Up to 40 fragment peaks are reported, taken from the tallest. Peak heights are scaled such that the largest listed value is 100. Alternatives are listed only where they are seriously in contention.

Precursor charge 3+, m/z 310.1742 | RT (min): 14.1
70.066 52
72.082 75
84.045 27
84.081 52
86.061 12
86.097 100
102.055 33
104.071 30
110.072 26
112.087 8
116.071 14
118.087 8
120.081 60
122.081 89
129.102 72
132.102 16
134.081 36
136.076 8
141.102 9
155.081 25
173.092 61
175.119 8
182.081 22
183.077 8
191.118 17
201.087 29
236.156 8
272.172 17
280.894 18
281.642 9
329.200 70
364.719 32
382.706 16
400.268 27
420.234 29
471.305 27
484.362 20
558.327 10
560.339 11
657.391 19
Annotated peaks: 70.066 (immonium P), 72.082 (immonium V), 84.045 (immonium E-18), 84.081 (immonium K-17), 102.055 (immonium E), 118.087 (y1), 173.092 (a2), 183.077 (b2-18), 201.087 (b2), 329.200 (y6(2+)), 364.719 (y7(2+)), 420.234 (y8-18(2+)), 560.339 (y5), 657.391 (y6)
Proposed peptide: AEAPAKKDV (almost certain, 99%)
Elemental formula: C40H69N11O14
Explained intensity: 42%
Bond coverage: 4 of 8
From protein: Spliceosome RNA helicase DDX39B (DDX39B, Q13838)
Residues: 27-35
Organism: Homo sapiens
Measured neutral mass: 927.501 Da
Stretches of unproven order: A1-E2, A5-D8

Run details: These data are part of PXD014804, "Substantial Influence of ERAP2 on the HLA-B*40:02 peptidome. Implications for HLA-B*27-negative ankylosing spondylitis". The sample originates from Homo sapiens. Sample preparation did not include digestion with a protease. Instrument used: Q Exactive. Fragmentation used: HCD.